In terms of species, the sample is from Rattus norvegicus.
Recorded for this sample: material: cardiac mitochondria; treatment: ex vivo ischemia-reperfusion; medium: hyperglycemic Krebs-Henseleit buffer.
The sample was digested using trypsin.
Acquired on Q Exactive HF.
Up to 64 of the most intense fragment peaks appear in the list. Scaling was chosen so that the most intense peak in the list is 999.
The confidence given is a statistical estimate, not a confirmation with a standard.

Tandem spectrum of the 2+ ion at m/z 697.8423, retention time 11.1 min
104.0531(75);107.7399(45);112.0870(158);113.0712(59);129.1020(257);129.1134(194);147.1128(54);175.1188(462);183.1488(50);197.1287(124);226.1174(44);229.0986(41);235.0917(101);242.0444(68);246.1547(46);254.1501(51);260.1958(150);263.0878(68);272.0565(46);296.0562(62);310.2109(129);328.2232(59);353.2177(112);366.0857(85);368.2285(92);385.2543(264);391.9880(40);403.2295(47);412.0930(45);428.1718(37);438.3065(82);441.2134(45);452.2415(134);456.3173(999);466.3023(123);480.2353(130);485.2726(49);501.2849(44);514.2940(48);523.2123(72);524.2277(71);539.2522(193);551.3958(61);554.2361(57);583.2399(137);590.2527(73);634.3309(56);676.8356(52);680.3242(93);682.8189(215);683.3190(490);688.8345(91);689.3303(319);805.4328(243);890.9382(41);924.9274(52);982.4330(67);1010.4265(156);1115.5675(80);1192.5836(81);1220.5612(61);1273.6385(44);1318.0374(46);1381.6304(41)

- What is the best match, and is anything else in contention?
  MMNGRPGHEPLR
Certainty: very high, 99%

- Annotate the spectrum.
  175.1188 → y1
385.2543 → y3
514.2940 → y4
805.4328 → y7
263.0878 → b2
590.2527 → b5
1010.4265 → b9
1220.5612 → b11
368.2285 → y3-NH3
634.3309 → y5-NH3
1115.5675 → y10-NH3
235.0917 → a2
982.4330 → a9
688.8345 → precursor-H2O^2
689.3303 → precursor-NH3^2
104.0531 → imm(M)
112.0870 → imm(R-NH3)
129.1134 → imm(R)

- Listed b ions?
  b2, b5, b9 and b11.

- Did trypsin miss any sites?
  None present.

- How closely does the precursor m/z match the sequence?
  Calculated m/z: 697.8426; error: -0.5 ppm.

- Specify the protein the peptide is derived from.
  NADH dehydrogenase [ubiquinone] 1 subunit C2 (Ndufc2, A6I691), residues 1 to 12.